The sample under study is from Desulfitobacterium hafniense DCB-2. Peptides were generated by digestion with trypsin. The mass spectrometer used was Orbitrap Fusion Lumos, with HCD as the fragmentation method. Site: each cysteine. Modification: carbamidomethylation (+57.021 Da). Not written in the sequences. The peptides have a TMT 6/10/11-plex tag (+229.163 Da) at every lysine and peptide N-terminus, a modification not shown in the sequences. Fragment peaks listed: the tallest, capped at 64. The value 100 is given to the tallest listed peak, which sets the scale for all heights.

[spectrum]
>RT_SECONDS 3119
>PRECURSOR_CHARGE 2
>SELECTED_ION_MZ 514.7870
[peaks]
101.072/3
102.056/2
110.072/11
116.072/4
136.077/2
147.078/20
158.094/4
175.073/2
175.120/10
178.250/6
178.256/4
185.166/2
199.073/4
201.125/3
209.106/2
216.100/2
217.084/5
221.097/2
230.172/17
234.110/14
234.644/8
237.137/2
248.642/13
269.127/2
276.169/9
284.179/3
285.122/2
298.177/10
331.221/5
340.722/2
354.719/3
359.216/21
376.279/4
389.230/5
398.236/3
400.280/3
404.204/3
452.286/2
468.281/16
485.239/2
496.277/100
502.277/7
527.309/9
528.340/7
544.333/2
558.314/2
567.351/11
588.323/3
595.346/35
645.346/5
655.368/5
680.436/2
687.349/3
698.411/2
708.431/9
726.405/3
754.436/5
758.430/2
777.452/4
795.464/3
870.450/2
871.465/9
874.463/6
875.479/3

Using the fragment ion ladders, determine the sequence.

A precursor at m/z 514.7870 with charge 2+ means a neutral mass of 1027.559 Da.

The b ladder begins at 1.007 (a proton) and is read from the N-terminus:
b1 359.216: +358.209 = E with the terminal +229.16
b2 496.277: +137.061 = H
b3 595.346: +99.069 = V
b4 708.431: +113.085 = L/I
b5 795.464: +87.033 = S
Difference between MH+ less water and the last b ion: 215.09 = perhaps N + T, or Q + S (order unknown)

What the steps support is EHVLS(215.09 Da); they leave the rest open. L is written for L/I.

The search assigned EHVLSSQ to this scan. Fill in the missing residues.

The gap of 215.09 is SQ, calculated 215.091.
Total: 1027.550 Da calculated, 1027.559 Da from the precursor.

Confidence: 98%
Annotation:
ion	m/z
imm. Q	101.072
imm. E	102.056
imm. H	110.072
y(1)+	147.078
int(SS)	175.073
int(LS)	201.125
y(2)-H2O+	216.100
y(2)-NH3+	217.084
cleaved tag	230.172
y(2)+	234.110
int(HV)	237.137
a(1)+	331.221
b(4)++	354.719
b(1)+	359.216
b(5)-H2O++	389.230
b(5)++	398.236
a(2)+	468.281
b(2)+	496.277
a(3)+	567.351
b(3)+	595.346
a(4)+	680.436
b(4)+	708.431
b(5)-H2O+	777.452
b(5)+	795.464